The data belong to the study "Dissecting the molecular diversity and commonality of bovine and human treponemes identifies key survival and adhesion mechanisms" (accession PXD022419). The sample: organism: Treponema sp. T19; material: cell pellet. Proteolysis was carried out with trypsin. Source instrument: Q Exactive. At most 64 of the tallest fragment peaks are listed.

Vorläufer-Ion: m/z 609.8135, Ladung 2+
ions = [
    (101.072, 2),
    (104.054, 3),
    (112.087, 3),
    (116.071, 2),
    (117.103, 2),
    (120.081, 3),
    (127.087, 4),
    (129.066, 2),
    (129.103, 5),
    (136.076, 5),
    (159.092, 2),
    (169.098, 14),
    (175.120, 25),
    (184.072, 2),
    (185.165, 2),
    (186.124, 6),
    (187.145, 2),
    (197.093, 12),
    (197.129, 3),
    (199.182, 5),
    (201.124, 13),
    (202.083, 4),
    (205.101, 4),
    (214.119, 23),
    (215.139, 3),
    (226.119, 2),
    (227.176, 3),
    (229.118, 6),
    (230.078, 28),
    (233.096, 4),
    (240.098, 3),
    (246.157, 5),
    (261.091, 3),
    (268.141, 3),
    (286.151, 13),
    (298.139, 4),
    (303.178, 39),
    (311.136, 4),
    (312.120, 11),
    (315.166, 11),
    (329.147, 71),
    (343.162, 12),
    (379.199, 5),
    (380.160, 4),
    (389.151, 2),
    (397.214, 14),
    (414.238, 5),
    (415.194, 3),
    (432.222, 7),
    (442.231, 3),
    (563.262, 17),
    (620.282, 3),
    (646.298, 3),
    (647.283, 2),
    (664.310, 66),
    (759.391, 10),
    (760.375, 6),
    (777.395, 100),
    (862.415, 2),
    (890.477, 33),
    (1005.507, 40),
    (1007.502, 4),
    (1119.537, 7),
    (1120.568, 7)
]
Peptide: VNDILTMEQR [99%]
Mods: none; Formula: C50H87N15O18S; Theoretical neutral mass: 1217.6074 Da; Error: +4.1 ppm; Matched intensity: 83%; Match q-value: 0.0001; Source protein: Tetratricopeptide repeat protein (HMPREF9195_01598, A0AA87NR04); Measured neutral mass: 1217.612 Da
Interpreted peaks: 175.120 y1 | 303.178 y2 | 432.222 y3 | 563.262 y4 | 664.310 y5 | 777.395 y6 | 890.477 y7 | 1005.507 y8 | 214.119 b2 | 329.147 b3 | 442.231 b4 | 286.151 y2-NH3 | 415.194 y3-NH3 | 646.298 y5-H2O | 647.283 y5-NH3 | 759.391 y6-H2O | 760.375 y6-NH3 | 197.093 b2-NH3 | 311.136 b3-H2O | 312.120 b3-NH3 | 186.124 a2 | 414.238 a4 | 187.145 internal-LT-CO | 197.129 internal-LT-H2O | 199.182 internal-IL-CO | 201.124 internal-DI-CO | 202.083 internal-ND-CO | 205.101 internal-TM-CO | 215.139 internal-LT | 227.176 internal-IL | 229.118 internal-DI | 230.078 internal-ND | 233.096 internal-TM | 261.091 internal-ME | 343.162 internal-NDI | 389.151 internal-MEQ | 101.072 Imm-Q | 104.054 Imm-M | 112.087 Imm-R-NH3